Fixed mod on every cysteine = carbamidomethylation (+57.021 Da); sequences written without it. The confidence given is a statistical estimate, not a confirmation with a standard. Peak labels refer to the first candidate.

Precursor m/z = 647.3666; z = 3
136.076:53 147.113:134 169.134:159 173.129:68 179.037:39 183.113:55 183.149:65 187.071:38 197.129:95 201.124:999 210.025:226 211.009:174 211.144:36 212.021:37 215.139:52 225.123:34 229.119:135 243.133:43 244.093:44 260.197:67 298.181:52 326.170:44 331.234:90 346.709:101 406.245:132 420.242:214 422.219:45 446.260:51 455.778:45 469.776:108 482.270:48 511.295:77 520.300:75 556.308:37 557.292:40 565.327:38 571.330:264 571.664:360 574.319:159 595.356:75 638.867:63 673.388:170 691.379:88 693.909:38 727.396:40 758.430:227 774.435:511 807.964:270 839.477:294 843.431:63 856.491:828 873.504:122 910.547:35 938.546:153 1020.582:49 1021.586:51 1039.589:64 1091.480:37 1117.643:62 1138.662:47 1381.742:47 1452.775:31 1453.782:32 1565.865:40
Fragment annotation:
| m/z | ion |
|---|---|
| 147.113 | y1 |
| 169.134 | internal PV-CO |
| 183.149 | internal LP-CO |
| 187.071 | internal DA |
| 197.129 | internal PV |
| 201.124 | a2 |
| 211.144 | internal LP |
| 229.119 | b2 |
| 244.093 | internal QD |
| 260.197 | y2 |
| 326.170 | b3 |
| 331.234 | y3 |
| 446.260 | y4 |
| 482.270 | internal PVER |
| 556.308 | y5-H2O |
| 557.292 | y5-NH3 |
| 571.330 | y15³⁺ |
| 571.664 | y15³⁺ iso1 |
| 574.319 | y5 |
| 595.356 | internal PVERL |
| 673.388 | y6 |
| 693.909 | y12²⁺ |
| 758.430 | y13²⁺ |
| 774.435 | y7 |
| 807.964 | y14²⁺ |
| 856.491 | y15²⁺ |
| 873.504 | y8 |
| 1020.582 | y9 |
| 1021.586 | y9 iso1 |
Best candidate: DLPVERLPFVTVQDALK
Posterior probability: 0.99
Molecular formula: C89H146N22O26
Calculated mass: 1939.0779 Da
Mass error: +0.1 ppm
Share of listed intensity explained: 65%
Cleavages seen: 13 of 16
Source protein: 1-deoxy-D-xylulose 5-phosphate reductoisomerase (dxr, Q55663)
Species: Synechocystis sp.
Neutral mass: 1939.078 Da
Order not fixed by the main ion series: D1-L2, R6-P8

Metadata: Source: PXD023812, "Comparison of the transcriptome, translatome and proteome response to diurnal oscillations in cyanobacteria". Species: Synechocystis sp. PCC 6803 substr. GT-I. Experimental condition: strain: PCC 6803 substrain GT-I; material: cells; medium: BG-11; setting: turbidostat photobioreactor, artificial day-night light regime, 7% CO2. Proteolysis: trypsin. Tandem mass spectra were obtained on Q Exactive HF by means of HCD fragmentation.